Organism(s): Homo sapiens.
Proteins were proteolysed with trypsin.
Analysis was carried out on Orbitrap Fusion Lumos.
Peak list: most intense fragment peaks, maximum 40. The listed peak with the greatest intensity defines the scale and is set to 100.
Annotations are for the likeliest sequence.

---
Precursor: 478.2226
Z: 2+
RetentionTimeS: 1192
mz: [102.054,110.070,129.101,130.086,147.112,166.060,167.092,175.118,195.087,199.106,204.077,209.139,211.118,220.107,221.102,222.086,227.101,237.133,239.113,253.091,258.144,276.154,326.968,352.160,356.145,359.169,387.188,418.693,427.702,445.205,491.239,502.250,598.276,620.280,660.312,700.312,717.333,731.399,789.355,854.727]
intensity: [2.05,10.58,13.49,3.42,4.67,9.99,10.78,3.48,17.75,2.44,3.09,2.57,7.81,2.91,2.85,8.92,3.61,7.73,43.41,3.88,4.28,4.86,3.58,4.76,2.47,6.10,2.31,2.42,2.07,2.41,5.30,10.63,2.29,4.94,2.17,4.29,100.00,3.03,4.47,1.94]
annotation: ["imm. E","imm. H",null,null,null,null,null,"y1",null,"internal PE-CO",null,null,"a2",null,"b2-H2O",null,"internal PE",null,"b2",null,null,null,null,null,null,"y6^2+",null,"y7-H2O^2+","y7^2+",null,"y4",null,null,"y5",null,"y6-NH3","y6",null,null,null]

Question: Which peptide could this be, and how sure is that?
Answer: THPEVC[Carbamidomethyl]GR [99%]

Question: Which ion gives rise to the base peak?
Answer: The m/z 717.333 peak is y6, meaning the last 6 residues (PEVCGR), charge 1+.